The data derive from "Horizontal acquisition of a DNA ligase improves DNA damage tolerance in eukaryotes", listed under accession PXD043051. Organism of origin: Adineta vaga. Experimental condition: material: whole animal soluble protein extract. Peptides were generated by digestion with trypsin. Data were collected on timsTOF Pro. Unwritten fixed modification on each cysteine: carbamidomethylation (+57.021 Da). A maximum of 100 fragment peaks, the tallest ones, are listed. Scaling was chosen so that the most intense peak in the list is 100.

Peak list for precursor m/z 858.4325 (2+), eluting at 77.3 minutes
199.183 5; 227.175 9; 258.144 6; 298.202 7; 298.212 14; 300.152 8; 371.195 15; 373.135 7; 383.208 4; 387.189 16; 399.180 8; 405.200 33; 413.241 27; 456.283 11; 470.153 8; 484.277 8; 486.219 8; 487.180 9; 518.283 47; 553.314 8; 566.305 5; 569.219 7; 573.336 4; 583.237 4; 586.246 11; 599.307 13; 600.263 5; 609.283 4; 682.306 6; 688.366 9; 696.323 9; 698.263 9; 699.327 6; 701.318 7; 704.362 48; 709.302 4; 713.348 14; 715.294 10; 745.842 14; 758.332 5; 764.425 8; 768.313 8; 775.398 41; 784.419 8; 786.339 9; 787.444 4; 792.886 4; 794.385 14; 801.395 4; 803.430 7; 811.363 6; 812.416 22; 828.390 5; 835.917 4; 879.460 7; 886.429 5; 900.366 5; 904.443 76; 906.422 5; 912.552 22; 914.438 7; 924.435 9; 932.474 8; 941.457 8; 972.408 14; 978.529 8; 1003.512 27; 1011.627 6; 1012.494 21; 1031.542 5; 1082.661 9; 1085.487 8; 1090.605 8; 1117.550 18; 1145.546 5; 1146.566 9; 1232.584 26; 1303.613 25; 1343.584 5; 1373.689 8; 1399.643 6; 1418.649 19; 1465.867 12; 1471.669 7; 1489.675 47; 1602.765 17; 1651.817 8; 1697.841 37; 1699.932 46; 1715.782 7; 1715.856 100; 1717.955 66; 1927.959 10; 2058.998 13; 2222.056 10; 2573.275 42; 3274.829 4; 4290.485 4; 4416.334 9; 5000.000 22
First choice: LLADADNVEAWIEEK
Confidence: secure
Mods: none
Formula: C76H118N18O27
Monoisotopic mass: 1714.8414 Da
Backbone bonds with an ion: 12 of 14
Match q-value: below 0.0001
What each peak is: 405.200 -> y3 | 518.283 -> y4 | 704.362 -> y5 | 775.398 -> y6 | 904.443 -> y7 | 1003.512 -> y8 | 1117.550 -> y9 | 1232.584 -> y10 | 1303.613 -> y11 | 1418.649 -> y12 | 1489.675 -> y13 | 1602.765 -> y14 | 227.175 -> b2 | 298.212 -> b3 | 413.241 -> b4 | 484.277 -> b5 | 599.307 -> b6 | 713.348 -> b7 | 812.416 -> b8 | 941.457 -> b9 | 1012.494 -> b10 | 258.144 -> y2-H2O | 387.189 -> y3-H2O | 886.429 -> y7-H2O | 701.318 -> y12-NH3++ | 1471.669 -> y13-H2O | 792.886 -> y14-H2O++ | 696.323 -> b7-NH3 | 924.435 -> b9-NH3 | 199.183 -> a2 | 456.283 -> a5 | 784.419 -> a8 | 1715.856 -> parent | 371.195 -> int(LADA) | 373.135 -> int(ADAD)